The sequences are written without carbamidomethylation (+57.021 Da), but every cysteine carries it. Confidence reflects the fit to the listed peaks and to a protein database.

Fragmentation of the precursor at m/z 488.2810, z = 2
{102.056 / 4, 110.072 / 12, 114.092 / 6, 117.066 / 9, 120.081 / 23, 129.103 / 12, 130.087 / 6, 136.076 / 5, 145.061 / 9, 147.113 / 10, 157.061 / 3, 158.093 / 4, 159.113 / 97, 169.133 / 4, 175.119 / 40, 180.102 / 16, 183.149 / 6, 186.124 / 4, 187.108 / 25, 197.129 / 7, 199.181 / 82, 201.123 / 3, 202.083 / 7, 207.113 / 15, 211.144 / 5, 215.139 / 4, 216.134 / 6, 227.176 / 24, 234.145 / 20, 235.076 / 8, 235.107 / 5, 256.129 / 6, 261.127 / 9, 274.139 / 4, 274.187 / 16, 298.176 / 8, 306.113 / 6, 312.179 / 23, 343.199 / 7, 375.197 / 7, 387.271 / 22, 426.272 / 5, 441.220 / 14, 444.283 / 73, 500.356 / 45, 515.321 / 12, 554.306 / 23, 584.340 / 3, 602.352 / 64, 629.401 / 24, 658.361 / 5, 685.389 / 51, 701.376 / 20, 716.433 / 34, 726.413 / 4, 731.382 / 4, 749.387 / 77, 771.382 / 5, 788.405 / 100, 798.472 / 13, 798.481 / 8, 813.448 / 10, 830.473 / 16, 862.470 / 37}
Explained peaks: 147.11 [y1] | 234.15 [y2] | 444.28 [y4] | 515.32 [y5] | 602.35 [y6] | 749.39 [y7] | 375.20 [y7^2] | 862.47 [y8] | 227.18 [b2] | 129.10 [y1-H2O] | 130.09 [y1-NH3] | 216.13 [y2-H2O] | 426.27 [y4-H2O] | 584.34 [y6-H2O] | 685.39 [y7-CH4SO] | 731.38 [y7-H2O] | 343.20 [y7-CH4SO^2] | 798.47 [y8-CH4SO] | 199.18 [a2] | 256.13 [internal SAP] | 298.18 [internal PLS] | 306.11 [internal M[Oxidation]SA]
Peptide candidates:
- ILM[Oxidation]SAPLSK (prob. 99%)
Modified residues: oxidation on M3 | Monoisotopic mass: 974.5471 Da | Intensity explained: 43% | Cleavages seen: 7 of 8 | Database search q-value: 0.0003 | Order not shown by the fragments: P6-L7

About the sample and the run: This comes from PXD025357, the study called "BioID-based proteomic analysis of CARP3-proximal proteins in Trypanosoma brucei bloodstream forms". Biological source: Trypanosoma brucei. The study asks which proteins lie close to the flagellar tip protein CARP3, which is needed for social motility and tsetse fly salivary gland colonization in Trypanosoma brucei. The protein sample was treated with trypsin for digestion. Instrument = Q Exactive. Fragment m/z values are singly charged equivalents where a charge could be assigned, and as recorded otherwise.